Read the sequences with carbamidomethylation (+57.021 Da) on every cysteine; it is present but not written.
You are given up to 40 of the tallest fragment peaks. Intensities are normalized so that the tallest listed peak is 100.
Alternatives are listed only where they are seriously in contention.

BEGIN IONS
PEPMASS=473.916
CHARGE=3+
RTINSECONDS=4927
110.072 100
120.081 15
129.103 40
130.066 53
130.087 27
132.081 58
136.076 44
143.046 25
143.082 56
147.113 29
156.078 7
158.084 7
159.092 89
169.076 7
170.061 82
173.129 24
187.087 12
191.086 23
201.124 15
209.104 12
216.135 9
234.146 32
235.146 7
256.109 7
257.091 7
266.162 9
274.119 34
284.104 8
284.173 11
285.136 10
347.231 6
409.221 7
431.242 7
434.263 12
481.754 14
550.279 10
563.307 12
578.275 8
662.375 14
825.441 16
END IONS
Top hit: WSLAHYVESLSK (99%)
Modified residues: none
Chemical formula: C66H98N16O19
Theoretical neutral mass: 1418.7194 Da
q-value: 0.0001
Neutral mass: 1418.726 Da
Order taken from the database: W1-S2, L3-A4
Labelled peaks:
* 110.072 = imm H
* 129.103 = y1-H2O
* 130.087 = y1-NH3
* 136.076 = imm Y
* 147.113 = y1
* 159.092 = imm W
* 173.129 = int. SL-CO
* 201.124 = int. SL
* 209.104 = int. AH
* 216.135 = y2-H2O
* 234.146 = y2
* 256.109 = b2-H2O
* 274.119 = b2
* 347.231 = y3
* 409.221 = int. SLAH
* 434.263 = y4
* 481.754 = y8++
* 563.307 = y5
* 662.375 = y6
* 825.441 = y7

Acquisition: Species listed for the study: Candidatus Kuenenia stuttgartensis and Candidatus Brocadia sapporoensis. Sample conditions: material: enrichment culture biomass. The peptides come from proteins digested with trypsin. Spectra from Q Exactive, fragmentation method HCD.